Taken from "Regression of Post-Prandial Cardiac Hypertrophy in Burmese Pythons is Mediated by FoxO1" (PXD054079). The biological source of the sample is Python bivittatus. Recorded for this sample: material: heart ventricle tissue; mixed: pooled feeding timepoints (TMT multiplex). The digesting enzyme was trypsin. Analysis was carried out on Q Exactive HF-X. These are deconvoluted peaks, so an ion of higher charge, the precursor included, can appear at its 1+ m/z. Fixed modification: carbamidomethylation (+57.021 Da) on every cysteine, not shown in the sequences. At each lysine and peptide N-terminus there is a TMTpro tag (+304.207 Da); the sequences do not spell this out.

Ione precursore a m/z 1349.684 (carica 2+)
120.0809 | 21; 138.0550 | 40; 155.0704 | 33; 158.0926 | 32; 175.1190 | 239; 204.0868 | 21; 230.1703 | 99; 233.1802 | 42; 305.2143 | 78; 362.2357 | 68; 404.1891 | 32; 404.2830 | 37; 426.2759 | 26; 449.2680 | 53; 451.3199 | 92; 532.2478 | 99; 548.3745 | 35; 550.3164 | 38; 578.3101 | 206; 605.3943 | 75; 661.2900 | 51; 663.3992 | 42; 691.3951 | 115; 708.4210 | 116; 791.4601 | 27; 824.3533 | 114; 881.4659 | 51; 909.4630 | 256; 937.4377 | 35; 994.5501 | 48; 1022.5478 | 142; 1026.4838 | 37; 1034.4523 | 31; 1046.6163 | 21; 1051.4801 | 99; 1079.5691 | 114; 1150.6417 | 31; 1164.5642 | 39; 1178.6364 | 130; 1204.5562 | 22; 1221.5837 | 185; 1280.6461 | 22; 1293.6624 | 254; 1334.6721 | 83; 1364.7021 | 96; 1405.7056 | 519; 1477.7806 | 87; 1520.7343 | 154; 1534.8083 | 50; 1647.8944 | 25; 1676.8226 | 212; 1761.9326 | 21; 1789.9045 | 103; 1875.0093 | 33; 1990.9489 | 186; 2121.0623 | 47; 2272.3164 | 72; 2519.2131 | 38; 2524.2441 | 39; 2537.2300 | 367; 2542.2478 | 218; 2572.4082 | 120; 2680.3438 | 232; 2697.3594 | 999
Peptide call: GSELW(+31.99)LGVDALGLNIYEQNDR
Confidence: 0.90
Other contenders: none
Modified residues: dioxidation on W5
Cleavages seen: 19 of 20
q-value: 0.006
Measured neutral mass: 2697.353 Da
Stretches of unproven order: N19-D20
Fragment assignments:
158.0926: y1-NH3
175.1190: y1
305.2143: tag ion
362.2357: b1
404.1891: y3
449.2680: b2
532.2478: y4
550.3164: a3
578.3101: b3
661.2900: y5
663.3992: a4
691.3951: b4
824.3533: y6
881.4659: a5
909.4630: b5
937.4377: y7
994.5501: a6
1022.5478: b6
1034.4523: y8-NH3
1051.4801: y8
1079.5691: b7
1150.6417: a8
1164.5642: y9
1178.6364: b8
1204.5562: y10-NH3
1221.5837: y10
1293.6624: b9
1334.6721: y11
1364.7021: b10
1405.7056: y12
1477.7806: b11
1520.7343: y13
1534.8083: b12
1647.8944: b13
1676.8226: y15
1761.9326: b14
1789.9045: y16
1875.0093: b15
1990.9489: y17-NH3
2121.0623: y18
2524.2441: b20